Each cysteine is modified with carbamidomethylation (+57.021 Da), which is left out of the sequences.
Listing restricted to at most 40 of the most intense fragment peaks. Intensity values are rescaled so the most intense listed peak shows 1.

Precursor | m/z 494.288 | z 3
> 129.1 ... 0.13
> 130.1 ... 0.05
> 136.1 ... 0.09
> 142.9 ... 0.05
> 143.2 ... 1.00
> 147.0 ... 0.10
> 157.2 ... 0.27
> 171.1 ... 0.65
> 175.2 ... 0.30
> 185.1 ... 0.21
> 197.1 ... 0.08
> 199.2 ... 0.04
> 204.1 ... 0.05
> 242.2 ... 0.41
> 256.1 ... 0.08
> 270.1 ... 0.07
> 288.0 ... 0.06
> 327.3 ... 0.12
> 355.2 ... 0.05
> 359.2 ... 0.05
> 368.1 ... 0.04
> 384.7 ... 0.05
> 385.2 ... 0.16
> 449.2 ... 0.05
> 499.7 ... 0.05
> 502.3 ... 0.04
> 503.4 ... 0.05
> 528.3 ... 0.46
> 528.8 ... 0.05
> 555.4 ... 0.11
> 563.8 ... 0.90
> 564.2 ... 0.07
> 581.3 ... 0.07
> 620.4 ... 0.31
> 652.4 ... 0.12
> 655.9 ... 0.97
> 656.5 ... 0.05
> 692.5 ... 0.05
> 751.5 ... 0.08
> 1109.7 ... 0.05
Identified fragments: [(175.2, "y1"), (384.7, "y7^2"), (449.2, "y8^2"), (499.7, "y9^2"), (528.3, "y10^2"), (563.8, "y11^2"), (620.4, "y12^2"), (655.9, "y13^2"), (171.1, "b2"), (242.2, "b3"), (355.2, "b4"), (157.2, "y1-H2O"), (270.1, "y2-H2O"), (581.3, "y5-NH3"), (652.4, "y6-NH3"), (751.5, "y7-NH3"), (1109.7, "y11-NH3"), (143.2, "a2"), (327.3, "a4")]
Proposed peptide: AVALAGTEVAGRPIR
Confidence: 0.99
Close rivals: none in contention
PTMs: none
Monoisotopic mass: 1479.8522 Da
Backbone bonds with an ion: 8 of 14
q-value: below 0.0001
From protein: RRM domain-containing protein (AB1Y20_020853, A0AB34JYM3)
Position in protein: 293-307
Taxon: Prymnesium parvum
Neutral mass: 1479.842 Da
Order not fixed by the main ion series: A1-V2, V9-I14

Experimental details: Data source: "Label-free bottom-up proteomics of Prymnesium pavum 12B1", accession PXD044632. The sample comes from Prymnesium parvum. The sample: strain: 12B1; material: lyophilized cell pellet; extract: tryptic peptides (urea/SDS lysate). The protein sample was treated with trypsin for digestion. The peptide ions were fragmented by HCD; the mass spectrometer was Orbitrap Fusion. Fragment tolerance: 0.5 m/z.